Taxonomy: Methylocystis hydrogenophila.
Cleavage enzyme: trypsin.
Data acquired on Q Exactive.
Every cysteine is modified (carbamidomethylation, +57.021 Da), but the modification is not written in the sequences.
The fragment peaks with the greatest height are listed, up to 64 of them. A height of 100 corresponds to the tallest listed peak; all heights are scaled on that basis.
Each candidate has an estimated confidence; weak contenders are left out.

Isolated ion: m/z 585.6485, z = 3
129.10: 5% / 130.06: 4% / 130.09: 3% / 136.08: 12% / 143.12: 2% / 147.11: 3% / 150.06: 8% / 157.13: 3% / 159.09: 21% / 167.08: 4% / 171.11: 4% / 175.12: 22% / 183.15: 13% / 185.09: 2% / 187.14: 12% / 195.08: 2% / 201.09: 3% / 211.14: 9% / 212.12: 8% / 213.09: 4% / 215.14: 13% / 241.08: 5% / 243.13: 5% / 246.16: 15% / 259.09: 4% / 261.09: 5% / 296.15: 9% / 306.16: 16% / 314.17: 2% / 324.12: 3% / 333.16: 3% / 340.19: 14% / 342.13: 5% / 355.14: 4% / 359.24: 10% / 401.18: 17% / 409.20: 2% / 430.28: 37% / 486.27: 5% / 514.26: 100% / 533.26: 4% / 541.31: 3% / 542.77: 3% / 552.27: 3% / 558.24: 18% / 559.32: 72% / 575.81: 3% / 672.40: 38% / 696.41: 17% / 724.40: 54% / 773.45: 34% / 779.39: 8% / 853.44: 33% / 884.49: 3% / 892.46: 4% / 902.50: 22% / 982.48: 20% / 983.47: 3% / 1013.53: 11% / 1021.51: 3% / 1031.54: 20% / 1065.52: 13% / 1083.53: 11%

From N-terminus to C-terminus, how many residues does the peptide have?
15 amino acid residues.

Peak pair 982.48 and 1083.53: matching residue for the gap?
A difference of 101.05 is observed; it matches threonine (T), residue mass 101.05.

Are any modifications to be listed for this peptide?
No, none.

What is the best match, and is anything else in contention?
RDEIPIEETLEALAR - 0.99

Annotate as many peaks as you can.
y(1) at 175.12, internal IP-CO at 183.15, internal TL-CO at 187.14, internal EA at 201.09, internal IP at 211.14, internal TL at 215.14, internal EE-H2O at 241.08, internal EI at 243.13, y(2) at 246.16, internal EE at 259.09, b(5)++ at 306.16, internal EIP at 340.19, y(3) at 359.24, b(3) at 401.18, y(4) at 430.28, a(4) at 486.27, b(4) at 514.26, b(9)-H2O++ at 533.26, y(5)-H2O at 541.31, y(5) at 559.32, y(6) at 672.40, b(6) at 724.40, y(7) at 773.45, b(7) at 853.44, y(8) at 902.50, b(8) at 982.48, y(9)-H2O at 1013.53, y(9) at 1031.54, b(9)-H2O at 1065.52, b(9) at 1083.53

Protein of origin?
Aldo/keto reductase (F7D13_14180, A0ABX6EJX9, Methylocystis rosea), residues 155 to 169.

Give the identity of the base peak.
The peak at m/z 514.26 is the ion b(4), which here means the first 4 residues (RDEI), charge 1+.

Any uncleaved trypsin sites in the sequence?
Uncut after R1; total 1.